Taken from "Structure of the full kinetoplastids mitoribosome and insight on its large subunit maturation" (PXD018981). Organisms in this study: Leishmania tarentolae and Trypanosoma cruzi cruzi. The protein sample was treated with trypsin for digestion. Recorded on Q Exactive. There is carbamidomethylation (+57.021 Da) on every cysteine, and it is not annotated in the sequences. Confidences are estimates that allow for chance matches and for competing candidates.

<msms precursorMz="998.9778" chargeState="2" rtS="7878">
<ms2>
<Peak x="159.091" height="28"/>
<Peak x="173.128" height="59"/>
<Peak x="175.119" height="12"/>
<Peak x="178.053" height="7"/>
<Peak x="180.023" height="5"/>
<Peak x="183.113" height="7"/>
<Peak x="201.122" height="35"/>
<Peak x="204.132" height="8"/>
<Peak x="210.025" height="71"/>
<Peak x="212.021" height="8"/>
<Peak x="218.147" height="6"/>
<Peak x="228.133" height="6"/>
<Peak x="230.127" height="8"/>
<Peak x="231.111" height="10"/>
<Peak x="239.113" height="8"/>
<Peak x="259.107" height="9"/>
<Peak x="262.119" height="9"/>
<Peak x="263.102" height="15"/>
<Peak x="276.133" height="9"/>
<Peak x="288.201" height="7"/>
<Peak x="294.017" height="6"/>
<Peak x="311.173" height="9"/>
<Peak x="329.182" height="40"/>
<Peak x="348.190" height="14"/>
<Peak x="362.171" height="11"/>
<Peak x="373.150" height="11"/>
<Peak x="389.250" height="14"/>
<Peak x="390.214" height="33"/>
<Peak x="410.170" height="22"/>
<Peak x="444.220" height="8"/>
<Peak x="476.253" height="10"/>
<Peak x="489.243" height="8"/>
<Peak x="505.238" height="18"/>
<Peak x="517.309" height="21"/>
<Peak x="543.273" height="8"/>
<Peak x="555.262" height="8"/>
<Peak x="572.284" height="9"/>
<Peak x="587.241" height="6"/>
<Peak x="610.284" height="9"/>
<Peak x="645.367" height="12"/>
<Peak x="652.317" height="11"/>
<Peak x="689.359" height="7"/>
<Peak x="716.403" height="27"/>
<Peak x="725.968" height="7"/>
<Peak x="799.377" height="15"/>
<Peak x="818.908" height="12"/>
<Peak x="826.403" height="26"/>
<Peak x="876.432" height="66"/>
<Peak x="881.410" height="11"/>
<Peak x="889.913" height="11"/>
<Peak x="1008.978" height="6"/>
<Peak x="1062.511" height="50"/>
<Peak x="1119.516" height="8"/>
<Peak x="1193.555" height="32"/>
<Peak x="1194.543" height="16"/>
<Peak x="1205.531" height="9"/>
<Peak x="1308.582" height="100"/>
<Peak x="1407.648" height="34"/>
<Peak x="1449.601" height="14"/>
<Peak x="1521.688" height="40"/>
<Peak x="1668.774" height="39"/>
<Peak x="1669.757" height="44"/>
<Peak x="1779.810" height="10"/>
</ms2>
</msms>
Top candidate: TVQFNVDMWCAQQTLR
ID confidence: probable, 90%
Modifications: only the fixed ones
Mass error: +5.8 ppm
Explained intensity: 59%
Annotated peaks: y1 175.119, y2 288.201, y3 389.250, y4 517.309, y5 645.367, y6 716.403, y7 876.432, y8 1062.511, y9 1193.555, y10 1308.582, y11 1407.648, y12 1521.688, y13 1668.774, b2 201.122, b3 329.182, b4 476.253, b6 689.359, y14-NH3 1779.810, y14-H2O 2+ 889.913, b2-H2O 183.113, b3-H2O 311.173, b5-H2O 572.284, a2 173.128, internal VQ 228.133, internal FN 262.119, internal QF 276.133, internal VQFN 489.243, Imm-W 159.091